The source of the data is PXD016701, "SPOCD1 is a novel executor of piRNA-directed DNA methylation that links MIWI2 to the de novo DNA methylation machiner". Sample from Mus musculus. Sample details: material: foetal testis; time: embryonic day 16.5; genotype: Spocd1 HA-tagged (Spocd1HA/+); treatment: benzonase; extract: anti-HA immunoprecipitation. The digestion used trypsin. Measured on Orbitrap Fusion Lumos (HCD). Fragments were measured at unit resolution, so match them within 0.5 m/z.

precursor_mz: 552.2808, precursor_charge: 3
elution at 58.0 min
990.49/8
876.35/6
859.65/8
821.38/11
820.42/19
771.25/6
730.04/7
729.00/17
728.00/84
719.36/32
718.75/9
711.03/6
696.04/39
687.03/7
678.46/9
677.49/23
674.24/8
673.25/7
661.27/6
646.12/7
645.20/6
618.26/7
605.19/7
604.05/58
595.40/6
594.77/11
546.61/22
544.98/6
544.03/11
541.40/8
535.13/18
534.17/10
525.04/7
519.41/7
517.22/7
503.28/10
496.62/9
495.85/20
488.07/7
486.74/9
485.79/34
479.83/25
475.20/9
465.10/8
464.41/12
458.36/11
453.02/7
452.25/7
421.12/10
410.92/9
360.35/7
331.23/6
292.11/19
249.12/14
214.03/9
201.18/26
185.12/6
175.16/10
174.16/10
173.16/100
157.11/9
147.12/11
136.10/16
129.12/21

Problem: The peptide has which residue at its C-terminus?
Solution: R (arginine).

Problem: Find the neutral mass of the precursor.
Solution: Using (m/z − 1.00728) × 3, the mass is 1653.821 Da.

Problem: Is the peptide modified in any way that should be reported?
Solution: Yes, list oxidation on M4.

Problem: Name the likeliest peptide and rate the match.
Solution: SITM[+15.9949]TDGLTTDKVTR (confident)

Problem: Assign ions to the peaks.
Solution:
  503.28 y4
  618.26 y5
  719.36 y6
  360.35 y6++
  820.42 y7
  410.92 y7++
  990.49 y9
  495.85 y9++
  604.05 y11++
  677.49 y12++
  728.00 y13++
  485.79 y13+++
  201.18 b2
  519.41 b10++
  157.11 y1-H2O
  458.36 y8-H2O++
  173.16 a2
  546.61 prec-H2O+++
  821.38 y7 isotope

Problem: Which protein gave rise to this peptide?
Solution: SH2 domain-containing protein 3C (Sh2d3c, Q9QZS8), residues 354 to 368.

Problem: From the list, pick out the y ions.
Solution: y4, y5, y6, y7, y9, y11, y12 and y13.

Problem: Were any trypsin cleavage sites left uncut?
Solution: 1 altogether: after K12.